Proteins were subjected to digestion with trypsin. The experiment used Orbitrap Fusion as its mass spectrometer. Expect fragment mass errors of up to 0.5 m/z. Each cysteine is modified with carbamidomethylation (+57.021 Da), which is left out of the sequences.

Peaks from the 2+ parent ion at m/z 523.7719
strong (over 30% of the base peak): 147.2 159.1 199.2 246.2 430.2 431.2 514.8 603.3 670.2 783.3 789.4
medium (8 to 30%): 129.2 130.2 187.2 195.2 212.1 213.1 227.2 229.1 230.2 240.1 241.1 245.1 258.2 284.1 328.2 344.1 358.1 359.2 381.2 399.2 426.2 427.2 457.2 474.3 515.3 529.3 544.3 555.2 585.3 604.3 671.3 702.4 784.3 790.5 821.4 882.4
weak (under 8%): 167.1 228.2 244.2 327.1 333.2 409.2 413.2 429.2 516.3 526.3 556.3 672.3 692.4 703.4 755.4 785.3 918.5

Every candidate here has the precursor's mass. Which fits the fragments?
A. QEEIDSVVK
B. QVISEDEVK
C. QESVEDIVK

C fits best. Compare the matched b and y ions: 6 for A, 5 for B and 9 for C.

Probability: 0.99
Annotation:
ion	m/z
y1-H2O	129.2
y1	147.2
y2-NH3	229.1
a2	230.2
b2-H2O	240.1
b2-NH3	241.1
y2	246.2
b2	258.2
b3-H2O	327.1
b3-NH3	328.2
y3	359.2
b4-H2O	426.2
b4-NH3	427.2
y4	474.3
precursor-H2O++	514.8
b5-H2O	555.2
y5-H2O	585.3
y5	603.3
y5 isotope	604.3
b6-H2O	670.2
y6	702.4
y6 isotope	703.4
b7-H2O	783.3
y7	789.4
y7 isotope	790.5
b8-H2O	882.4
y8	918.5